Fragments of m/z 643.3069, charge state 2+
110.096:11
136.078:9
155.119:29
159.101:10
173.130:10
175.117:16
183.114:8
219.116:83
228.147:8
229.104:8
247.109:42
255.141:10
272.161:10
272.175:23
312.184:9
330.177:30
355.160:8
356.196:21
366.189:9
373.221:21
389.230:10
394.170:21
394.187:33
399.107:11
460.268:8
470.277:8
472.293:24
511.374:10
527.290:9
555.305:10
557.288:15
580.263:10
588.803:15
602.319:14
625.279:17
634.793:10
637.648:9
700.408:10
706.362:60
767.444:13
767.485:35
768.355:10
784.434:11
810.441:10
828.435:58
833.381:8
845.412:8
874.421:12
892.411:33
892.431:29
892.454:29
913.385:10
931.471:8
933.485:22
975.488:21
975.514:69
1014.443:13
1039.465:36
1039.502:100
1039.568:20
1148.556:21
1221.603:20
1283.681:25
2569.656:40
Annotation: y1 +R 175.117, y2 +P 272.175, y3 +T 373.221, y4 +V 472.293, y6 +SM(+15.99) 706.362, y7 +W 892.431, y8 +F 1039.502, b2 +M(+15.99)V 247.109, b3 +F 394.187, b4 +W 580.263, b7 +SM(+15.99)V 913.385, b8 +T 1014.443, y2-NH3 255.141, y3-NH3 356.196, y5-NH3 602.319, y7-CH4SO 828.435, y7-H2O 874.421, y8-CH4SO 975.514, b2-CH4SO 183.114, b2-H2O 229.104, b3-CH4SO 330.177, a2 219.116, a3 366.189, prec-NH3++ 634.793
Top candidate: M(+15.99)VFWSM(+15.99)VTPR
Assignment confidence: 99%
Runners-up: none in contention
Modifications: oxidation on M1 and oxidation on M6 | Mass error: -0.2 ppm | Cleavages seen: 7 of 9 | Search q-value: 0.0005 | Precursor neutral mass: 1284.599 Da | Residues the ladder does not order: M1-V2, S5-M6

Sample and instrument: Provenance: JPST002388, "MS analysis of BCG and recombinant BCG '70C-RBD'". Sample conditions: organism: Mycobacterium bovis BCG; medium: Sauton medium; extract: SDS-PAGE gel band, in-gel trypsin digest. The digesting enzyme was trypsin. The spectra were recorded on TripleTOF 5600.